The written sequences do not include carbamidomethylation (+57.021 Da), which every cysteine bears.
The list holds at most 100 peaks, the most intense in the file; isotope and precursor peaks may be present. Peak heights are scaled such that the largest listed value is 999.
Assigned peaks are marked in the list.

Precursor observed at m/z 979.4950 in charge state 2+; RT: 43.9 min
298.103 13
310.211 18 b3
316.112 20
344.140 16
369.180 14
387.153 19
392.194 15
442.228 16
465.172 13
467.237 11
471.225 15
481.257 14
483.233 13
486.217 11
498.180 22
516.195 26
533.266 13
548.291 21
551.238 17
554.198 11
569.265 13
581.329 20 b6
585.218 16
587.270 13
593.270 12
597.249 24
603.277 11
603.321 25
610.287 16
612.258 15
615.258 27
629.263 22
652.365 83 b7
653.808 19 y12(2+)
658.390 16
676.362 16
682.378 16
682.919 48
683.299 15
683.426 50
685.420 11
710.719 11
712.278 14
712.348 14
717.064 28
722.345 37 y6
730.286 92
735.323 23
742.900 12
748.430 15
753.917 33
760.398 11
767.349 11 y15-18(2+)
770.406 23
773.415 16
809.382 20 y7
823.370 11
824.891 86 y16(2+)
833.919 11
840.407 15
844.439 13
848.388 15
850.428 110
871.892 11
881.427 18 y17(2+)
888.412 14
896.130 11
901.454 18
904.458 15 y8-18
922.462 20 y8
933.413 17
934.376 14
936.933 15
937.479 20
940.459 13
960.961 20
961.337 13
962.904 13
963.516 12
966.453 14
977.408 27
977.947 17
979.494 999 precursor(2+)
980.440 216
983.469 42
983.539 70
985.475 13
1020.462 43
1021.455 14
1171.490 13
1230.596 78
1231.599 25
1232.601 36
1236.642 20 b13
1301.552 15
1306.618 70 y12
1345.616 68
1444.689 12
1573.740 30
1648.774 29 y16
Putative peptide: VPLPSSAPASELSPEAYSR (fairly high, 90%)
Modified residues: none; Chemical formula: C86H136N22O30; Theoretical neutral mass: 1956.9793 Da; Share of listed intensity explained: 42%; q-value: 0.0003; Neutral mass: 1956.975 Da

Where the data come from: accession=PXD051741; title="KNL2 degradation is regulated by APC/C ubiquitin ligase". Sample origin: Arabidopsis thaliana. Sample conditions: extract: IgG bead affinity purification, in-gel tryptic digest. Proteins were proteolysed with trypsin. Source instrument: maXis.